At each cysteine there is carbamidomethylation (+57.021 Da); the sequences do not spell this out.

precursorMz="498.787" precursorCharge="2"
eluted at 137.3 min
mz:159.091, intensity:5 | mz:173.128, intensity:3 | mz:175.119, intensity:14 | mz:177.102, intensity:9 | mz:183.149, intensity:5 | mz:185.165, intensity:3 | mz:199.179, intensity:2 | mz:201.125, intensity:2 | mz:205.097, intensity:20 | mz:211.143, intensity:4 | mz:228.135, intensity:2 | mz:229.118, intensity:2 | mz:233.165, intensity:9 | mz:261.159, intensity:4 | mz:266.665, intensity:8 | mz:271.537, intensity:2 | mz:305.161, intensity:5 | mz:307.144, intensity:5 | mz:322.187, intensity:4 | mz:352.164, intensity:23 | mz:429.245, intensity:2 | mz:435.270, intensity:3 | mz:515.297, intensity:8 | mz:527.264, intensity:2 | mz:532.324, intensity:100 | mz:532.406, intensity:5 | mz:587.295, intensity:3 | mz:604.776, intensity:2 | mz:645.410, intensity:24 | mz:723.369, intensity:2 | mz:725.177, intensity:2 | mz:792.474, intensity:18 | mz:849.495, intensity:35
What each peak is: 175.119 -> y1 | 322.187 -> y2 | 435.270 -> y3 | 532.324 -> y4 | 266.665 -> y4^2 | 645.410 -> y5 | 792.474 -> y6 | 849.495 -> y7 | 205.097 -> b2 | 352.164 -> b3 | 305.161 -> y2-NH3 | 515.297 -> y4-NH3 | 177.102 -> a2 | 183.149 -> int LP-CO | 211.143 -> int LP | 233.165 -> int FL-CO | 261.159 -> int FL
Top candidate: FGFLPIFR (prob. 99%)
Modified residues: none; Elemental formula: C52H73N11O9; Calculated mass: 995.5593 Da; Share of listed intensity explained: 86%; Cleavages seen: 7 of 7; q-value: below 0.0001; Protein match: Flagellar biosynthesis protein FlhF (flhF, O67266); Measured neutral mass: 995.559 Da

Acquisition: Source species: Aquifex aeolicus. Sample details: strain: VF5; material: cells; medium: SME mineral medium with thiosulfate under H2/CO2; time: late exponential phase; extract: total protein extract (5% SDS), S-Trap digestion. The protease used was trypsin. Data were collected with HCD fragmentation on Q Exactive.